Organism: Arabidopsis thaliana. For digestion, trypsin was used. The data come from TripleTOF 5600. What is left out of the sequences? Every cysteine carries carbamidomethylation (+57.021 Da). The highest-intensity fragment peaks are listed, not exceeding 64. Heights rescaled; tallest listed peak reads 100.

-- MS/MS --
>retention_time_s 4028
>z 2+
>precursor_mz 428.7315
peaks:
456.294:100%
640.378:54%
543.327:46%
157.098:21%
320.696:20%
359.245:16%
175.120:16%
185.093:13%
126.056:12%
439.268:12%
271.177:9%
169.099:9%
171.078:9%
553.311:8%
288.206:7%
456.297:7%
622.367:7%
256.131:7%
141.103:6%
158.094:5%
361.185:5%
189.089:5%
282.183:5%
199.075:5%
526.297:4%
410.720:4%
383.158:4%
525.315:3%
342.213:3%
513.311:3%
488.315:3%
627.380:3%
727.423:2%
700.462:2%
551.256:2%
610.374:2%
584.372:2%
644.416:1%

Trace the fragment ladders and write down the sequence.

Converting the precursor at m/z 428.7315 (2+) to neutral mass gives 855.448 Da.

The y ions, taken from the C-terminus, build up from water plus a proton (19.018):
y1 175.120: +156.102 = R
y2 288.206: +113.086 = L/I
y3 359.245: +71.039 = A
y4 456.294: +97.049 = P
y5 543.327: +87.033 = S
y6 640.378: +97.051 = P
y7 727.423: +87.045 = S
Between the last y ion and the whole peptide (MH+): 129.03 = E

Result: ESPSPALR, 855.445 Da (calculated). Telling L from I takes more than these masses.

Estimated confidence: 0.99
Identified fragments: 141.103 (int PA-CO), 157.098 (int SP-CO), 158.094 (y(1)-NH3), 169.099 (int PA), 175.120 (y(1)), 185.093 (int SP), 189.089 (a(2)), 199.075 (b(2)-H2O), 256.131 (int SPA), 271.177 (y(2)-NH3), 282.183 (int PAL), 288.206 (y(2)), 320.696 (y(6)++), 342.213 (y(3)-NH3), 359.245 (y(3)), 383.158 (b(4)-H2O), 439.268 (y(4)-NH3), 456.294 (y(4)), 525.315 (y(5)-H2O), 526.297 (y(5)-NH3), 543.327 (y(5)), 551.256 (b(6)-H2O), 622.367 (y(6)-H2O), 640.378 (y(6)), 727.423 (y(7))